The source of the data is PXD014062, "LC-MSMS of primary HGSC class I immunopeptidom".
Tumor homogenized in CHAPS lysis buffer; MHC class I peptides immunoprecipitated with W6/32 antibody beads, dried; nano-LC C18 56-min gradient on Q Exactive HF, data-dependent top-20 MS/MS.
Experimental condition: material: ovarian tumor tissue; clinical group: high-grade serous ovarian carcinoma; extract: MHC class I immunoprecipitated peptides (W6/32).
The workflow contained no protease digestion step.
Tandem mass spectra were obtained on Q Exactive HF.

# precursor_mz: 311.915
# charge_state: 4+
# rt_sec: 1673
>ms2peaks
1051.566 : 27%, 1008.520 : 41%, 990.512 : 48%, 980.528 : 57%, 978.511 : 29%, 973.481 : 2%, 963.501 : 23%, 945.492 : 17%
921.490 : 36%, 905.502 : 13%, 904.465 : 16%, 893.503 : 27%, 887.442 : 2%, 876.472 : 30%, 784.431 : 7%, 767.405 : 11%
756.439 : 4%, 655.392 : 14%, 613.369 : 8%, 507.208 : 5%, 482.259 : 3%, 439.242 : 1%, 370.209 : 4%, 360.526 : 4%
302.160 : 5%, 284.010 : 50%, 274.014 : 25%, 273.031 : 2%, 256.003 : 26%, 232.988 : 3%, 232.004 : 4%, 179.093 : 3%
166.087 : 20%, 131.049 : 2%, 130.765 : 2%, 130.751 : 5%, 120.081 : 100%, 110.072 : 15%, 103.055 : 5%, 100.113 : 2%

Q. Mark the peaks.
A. y1 at 166.09; b4 at 655.39; b5 at 784.43; b6 at 921.49; b7 at 1008.52; b8+++ at 360.53; b3-NH3 at 482.26; b5-NH3 at 767.41; b6-NH3 at 904.47; b7-H2O at 990.51; a5 at 756.44; a6 at 893.50; a7 at 980.53; imm(H) at 110.07; imm(F) at 120.08

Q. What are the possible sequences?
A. RRWREHSAF
Probability: 98%
Runners-up: none

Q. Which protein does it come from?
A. Translocating chain-associated membrane protein 1 (TRAM1, Q15629), residues 321 to 329.

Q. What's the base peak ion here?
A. At m/z 120.081 the ion is imm(F), which denotes the immonium ion of phenylalanine.